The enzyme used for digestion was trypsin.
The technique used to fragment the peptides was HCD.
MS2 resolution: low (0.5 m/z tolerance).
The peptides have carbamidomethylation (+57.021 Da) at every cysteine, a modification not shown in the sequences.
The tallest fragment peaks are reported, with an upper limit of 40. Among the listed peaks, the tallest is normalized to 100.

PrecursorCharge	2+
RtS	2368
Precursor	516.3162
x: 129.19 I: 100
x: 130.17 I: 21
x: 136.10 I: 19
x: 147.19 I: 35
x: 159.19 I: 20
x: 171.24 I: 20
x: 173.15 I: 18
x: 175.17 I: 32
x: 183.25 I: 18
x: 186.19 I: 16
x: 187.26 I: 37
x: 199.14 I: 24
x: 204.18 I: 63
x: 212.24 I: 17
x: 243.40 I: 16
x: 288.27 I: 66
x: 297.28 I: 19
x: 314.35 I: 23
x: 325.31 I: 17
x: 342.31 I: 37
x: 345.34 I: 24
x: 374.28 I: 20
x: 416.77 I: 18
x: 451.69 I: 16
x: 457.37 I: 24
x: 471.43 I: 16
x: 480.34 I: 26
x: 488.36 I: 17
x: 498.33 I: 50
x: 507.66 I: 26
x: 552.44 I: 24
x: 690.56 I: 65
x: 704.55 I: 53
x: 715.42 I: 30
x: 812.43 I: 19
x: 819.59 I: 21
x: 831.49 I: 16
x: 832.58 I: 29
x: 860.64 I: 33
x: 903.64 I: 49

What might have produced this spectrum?
KGGVPIYIGK, very strong, 99%

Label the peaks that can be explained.
y1-18 129.19 | imm Y 136.10 | y1 147.19 | b2 186.19 | y2 204.18 | y5^2 297.28 | a4 314.35 | b4-17 325.31 | b4 342.31 | y4 480.34 | p-18^2 507.66 | b6 552.44 | y6 690.56 | b7 715.42 | y9 903.64

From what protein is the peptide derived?
UvrABC system protein C (uvrC, Q9RUN0), residues 20 to 29.

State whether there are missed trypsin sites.
Yes, 1; the enzyme did not cut after K1.